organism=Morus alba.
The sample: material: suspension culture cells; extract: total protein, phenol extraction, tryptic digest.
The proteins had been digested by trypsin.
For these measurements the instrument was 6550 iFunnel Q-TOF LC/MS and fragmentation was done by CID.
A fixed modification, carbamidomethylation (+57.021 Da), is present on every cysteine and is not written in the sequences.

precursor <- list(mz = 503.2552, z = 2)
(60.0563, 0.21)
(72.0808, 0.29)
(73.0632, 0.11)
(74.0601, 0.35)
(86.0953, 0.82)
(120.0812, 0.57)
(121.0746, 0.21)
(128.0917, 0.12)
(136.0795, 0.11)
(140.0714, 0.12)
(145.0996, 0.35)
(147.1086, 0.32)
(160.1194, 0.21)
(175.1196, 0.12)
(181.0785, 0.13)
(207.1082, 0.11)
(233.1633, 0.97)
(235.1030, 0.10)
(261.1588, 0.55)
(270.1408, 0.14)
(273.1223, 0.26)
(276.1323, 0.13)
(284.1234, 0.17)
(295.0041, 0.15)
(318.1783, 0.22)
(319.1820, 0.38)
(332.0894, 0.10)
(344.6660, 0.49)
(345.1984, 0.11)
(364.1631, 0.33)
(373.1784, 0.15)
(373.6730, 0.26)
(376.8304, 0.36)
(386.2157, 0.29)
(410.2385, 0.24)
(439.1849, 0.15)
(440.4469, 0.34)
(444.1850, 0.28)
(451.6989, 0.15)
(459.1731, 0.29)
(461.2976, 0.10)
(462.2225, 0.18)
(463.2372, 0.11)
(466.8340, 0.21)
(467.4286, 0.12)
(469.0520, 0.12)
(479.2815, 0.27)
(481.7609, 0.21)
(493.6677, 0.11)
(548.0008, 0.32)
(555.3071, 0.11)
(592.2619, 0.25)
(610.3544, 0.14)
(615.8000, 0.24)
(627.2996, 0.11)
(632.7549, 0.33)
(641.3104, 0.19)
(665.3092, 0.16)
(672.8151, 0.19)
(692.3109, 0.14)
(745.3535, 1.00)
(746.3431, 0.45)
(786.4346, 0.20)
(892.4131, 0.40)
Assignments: y1 = 175.1196, y4 = 462.2225, y6^2 = 344.6660, y7 = 745.3535, y7^2 = 373.1784, y8 = 892.4131, b2 = 261.1588, b3 = 318.1783, y2-NH3 = 273.1223, a2 = 233.1633, internal-GPE = 284.1234, Imm-T = 74.0601, Imm-L/I = 86.0953, Imm-F = 120.0812
Match: LFGPETADR (almost certain)
Modified residues: none; Chemical formula: C44H68N12O15; Calculated mass: 1004.4927 Da; Precursor mass error: +3.1 ppm; Cleavages seen: 5 of 8; Observed mass: 1004.496 Da